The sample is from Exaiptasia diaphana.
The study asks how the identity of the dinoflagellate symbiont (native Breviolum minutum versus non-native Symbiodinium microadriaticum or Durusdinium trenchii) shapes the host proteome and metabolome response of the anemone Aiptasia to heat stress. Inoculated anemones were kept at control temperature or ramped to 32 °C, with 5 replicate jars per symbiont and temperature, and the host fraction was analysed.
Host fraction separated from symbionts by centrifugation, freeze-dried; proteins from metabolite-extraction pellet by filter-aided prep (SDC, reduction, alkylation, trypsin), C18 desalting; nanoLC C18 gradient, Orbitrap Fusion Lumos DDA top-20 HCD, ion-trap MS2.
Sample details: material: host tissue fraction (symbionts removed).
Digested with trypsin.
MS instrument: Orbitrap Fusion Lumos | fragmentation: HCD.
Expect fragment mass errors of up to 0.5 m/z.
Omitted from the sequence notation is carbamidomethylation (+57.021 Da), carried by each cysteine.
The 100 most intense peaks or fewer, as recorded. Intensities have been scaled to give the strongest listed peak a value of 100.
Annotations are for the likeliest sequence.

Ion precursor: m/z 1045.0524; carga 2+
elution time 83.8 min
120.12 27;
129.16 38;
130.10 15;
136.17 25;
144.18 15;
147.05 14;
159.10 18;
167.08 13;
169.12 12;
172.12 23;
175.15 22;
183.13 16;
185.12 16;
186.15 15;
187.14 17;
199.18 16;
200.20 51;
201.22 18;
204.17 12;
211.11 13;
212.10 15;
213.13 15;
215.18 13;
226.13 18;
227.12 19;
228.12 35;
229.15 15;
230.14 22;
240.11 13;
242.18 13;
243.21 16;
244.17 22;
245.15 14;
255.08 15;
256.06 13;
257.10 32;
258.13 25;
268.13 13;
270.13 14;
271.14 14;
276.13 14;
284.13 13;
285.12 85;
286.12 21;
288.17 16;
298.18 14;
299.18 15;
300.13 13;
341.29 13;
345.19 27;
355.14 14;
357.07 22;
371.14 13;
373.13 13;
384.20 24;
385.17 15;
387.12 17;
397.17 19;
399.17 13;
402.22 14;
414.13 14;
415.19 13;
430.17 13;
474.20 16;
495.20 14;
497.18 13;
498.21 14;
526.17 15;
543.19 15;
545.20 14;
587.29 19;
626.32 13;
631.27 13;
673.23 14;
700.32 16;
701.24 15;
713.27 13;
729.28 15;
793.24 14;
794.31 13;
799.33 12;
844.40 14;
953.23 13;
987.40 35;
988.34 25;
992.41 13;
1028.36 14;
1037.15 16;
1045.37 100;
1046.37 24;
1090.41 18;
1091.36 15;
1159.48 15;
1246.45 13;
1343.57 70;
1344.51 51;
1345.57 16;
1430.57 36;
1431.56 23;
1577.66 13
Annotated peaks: 175.15 is y1; 288.17 is y2; 345.19 is y3; 474.20 is y4; 587.29 is y5; 700.32 is y6; 799.33 is y7; 1159.48 is y11; 1246.45 is y12; 1343.57 is y13; 1430.57 is y14; 1577.66 is y15; 172.12 is b2; 285.12 is b3; 384.20 is b4; 270.13 is y2-H2O; 271.14 is y2-NH3; 268.13 is b3-NH3; 495.20 is b5-NH3; 729.28 is b7-NH3; 144.18 is a2; 257.10 is a3; 631.27 is a6; 987.40 is b10 or y9; 120.12 is immonium F; 1344.51 is y13 13C; 1431.56 is y14 13C
Ranked matches:
1) NGLVQFSPSGDSTVILEGIR | 99%
PTMs: none; Monoisotopic mass: 2088.0851 Da; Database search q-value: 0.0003